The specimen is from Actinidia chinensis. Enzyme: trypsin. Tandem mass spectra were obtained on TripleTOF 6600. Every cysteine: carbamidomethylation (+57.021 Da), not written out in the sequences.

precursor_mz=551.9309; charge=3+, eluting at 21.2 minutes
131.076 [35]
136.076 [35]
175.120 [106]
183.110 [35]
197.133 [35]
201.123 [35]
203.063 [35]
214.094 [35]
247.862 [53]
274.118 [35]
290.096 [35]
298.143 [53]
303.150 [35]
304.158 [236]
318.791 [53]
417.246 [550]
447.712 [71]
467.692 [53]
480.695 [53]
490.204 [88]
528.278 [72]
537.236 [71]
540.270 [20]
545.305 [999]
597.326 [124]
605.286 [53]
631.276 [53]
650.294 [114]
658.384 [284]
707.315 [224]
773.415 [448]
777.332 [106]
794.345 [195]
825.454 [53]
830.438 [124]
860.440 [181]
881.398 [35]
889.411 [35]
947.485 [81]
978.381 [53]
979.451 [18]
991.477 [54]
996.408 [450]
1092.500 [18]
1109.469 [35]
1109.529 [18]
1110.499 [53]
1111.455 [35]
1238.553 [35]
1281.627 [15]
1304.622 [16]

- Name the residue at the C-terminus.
  Arginine (R)

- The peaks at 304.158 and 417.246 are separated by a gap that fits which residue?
  gap=113.088; residue=leucine or isoleucine (L/I); residue mass=113.084

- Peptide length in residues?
  Number of residues: 15.

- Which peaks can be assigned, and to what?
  {"y4": 545.31, "y3": 417.25, "b10": 996.41, "y6": 773.42, "y5": 658.38, "y2": 304.16, "b7": 707.32, "b8": 794.35, "y7": 860.44, "b6": 650.29, "y1": 175.12, "y8": 947.49, "y4-NH3": 528.28, "b10-H2O": 978.38, "imm Y": 136.08, "b2-NH3": 303.15, "b11": 1109.47}

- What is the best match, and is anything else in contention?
  * YRTDGGGSSDLQLER (very strong)

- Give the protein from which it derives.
  Tubulin beta chain (CEY00_Acc11905, A0A2R6R3N4), residues 36 to 50 (other genes whose proteins hold it: 1).

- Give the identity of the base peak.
  It is y4 at m/z 545.305: the last 4 residues (QLER), charge 1+.

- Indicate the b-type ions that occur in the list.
  b6, b7, b8, b10 and b11.

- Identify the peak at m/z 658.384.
  The peak at m/z 658.384 is y5: the last 5 residues (LQLER), charge 1+.